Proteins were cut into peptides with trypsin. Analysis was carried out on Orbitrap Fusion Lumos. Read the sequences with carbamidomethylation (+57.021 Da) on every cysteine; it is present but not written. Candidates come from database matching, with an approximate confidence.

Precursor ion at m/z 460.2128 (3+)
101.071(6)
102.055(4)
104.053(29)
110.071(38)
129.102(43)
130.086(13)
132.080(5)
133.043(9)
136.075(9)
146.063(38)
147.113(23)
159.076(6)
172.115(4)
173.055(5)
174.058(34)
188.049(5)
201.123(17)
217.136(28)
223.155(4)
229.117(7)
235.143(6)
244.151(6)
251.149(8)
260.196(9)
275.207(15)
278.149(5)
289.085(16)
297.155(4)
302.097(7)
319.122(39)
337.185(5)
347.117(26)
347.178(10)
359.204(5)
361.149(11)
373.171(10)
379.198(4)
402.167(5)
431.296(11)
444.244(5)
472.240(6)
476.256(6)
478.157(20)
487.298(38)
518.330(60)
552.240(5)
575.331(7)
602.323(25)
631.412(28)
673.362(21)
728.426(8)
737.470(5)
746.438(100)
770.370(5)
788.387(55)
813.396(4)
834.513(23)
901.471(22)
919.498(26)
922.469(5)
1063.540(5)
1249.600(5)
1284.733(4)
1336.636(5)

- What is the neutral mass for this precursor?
  1377.617 Da, which is the difference m/z − 1.00728 multiplied by 3.

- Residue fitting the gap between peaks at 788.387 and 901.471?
  The gap is 113.084, which matches leucine or isoleucine (L/I), residue mass 113.084.

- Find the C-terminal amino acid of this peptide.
  Lysine [K].

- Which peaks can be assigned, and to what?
  104.053 M immonium; 129.102 y1-H2O; 130.086 y1-NH3; 133.043 a1; 147.113 y1; 244.151 y4^2+; 302.097 int(DAD); 319.122 a2; 337.185 y6^2+; 347.117 b2; 478.157 b3; 487.298 y4; 602.323 y5; 673.362 y6; 788.387 y7; 901.471 y8

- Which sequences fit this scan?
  {"CWMIDADSRPK": 0.99}

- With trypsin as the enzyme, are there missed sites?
  Missed cleavages: none.